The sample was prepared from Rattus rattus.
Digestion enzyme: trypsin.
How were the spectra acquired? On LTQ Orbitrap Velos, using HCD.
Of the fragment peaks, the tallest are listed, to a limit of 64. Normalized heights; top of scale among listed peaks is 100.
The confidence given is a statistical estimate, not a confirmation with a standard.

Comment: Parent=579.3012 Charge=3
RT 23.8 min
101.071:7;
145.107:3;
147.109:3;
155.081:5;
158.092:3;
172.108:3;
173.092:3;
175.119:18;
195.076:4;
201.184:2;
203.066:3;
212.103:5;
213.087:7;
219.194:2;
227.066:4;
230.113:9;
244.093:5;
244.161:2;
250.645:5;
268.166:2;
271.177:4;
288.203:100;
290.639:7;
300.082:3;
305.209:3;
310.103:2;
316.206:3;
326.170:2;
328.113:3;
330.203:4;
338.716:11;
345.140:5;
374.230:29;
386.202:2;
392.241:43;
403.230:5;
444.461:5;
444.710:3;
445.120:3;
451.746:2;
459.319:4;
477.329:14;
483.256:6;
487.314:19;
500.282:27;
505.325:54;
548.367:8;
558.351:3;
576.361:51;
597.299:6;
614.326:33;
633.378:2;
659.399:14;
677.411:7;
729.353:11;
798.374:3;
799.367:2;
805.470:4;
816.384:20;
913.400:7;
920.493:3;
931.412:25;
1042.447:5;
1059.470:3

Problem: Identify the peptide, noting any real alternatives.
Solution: (itraq8)-SLATQDSDNPDLR
Reliability: probable, 90%

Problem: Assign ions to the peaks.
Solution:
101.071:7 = imm Q;
145.107:3 = ?;
147.109:3 = ?;
155.081:5 = int(AT-H2O);
158.092:3 = y1-NH3;
172.108:3 = ?;
173.092:3 = int(AT);
175.119:18 = y1;
195.076:4 = ?;
201.184:2 = ?;
203.066:3 = int(DS);
212.103:5 = int(NP);
213.087:7 = int(PD);
219.194:2 = ?;
227.066:4 = ?;
230.113:9 = int(TQ);
244.093:5 = int(QD);
244.161:2 = ?;
250.645:5 = y4 2+;
268.166:2 = ?;
271.177:4 = y2-NH3;
288.203:100 = y2;
290.639:7 = ?;
300.082:3 = ?;
305.209:3 = whole tag;
310.103:2 = ?;
316.206:3 = ?;
326.170:2 = int(PDL);
328.113:3 = ?;
330.203:4 = ?;
338.716:11 = ?;
345.140:5 = int(TQD);
374.230:29 = ?;
386.202:2 = y3-NH3;
392.241:43 = b1;
403.230:5 = y3;
444.461:5 = ?;
444.710:3 = ?;
445.120:3 = ?;
451.746:2 = ?;
459.319:4 = ?;
477.329:14 = a2;
483.256:6 = y4-NH3;
487.314:19 = b2-H2O;
500.282:27 = y4;
505.325:54 = b2;
548.367:8 = a3;
558.351:3 = b3-H2O;
576.361:51 = b3;
597.299:6 = y5-NH3;
614.326:33 = y5;
633.378:2 = ?;
659.399:14 = b4-H2O;
677.411:7 = b4;
729.353:11 = y6;
798.374:3 = y7-H2O;
799.367:2 = y7-H2O isotope;
805.470:4 = b5;
816.384:20 = y7;
913.400:7 = y8-H2O;
920.493:3 = b6;
931.412:25 = y8;
1042.447:5 = y9-NH3;
1059.470:3 = y9

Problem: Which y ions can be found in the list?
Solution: y1, y2, y3, y4, y5, y6, y7, y8 and y9.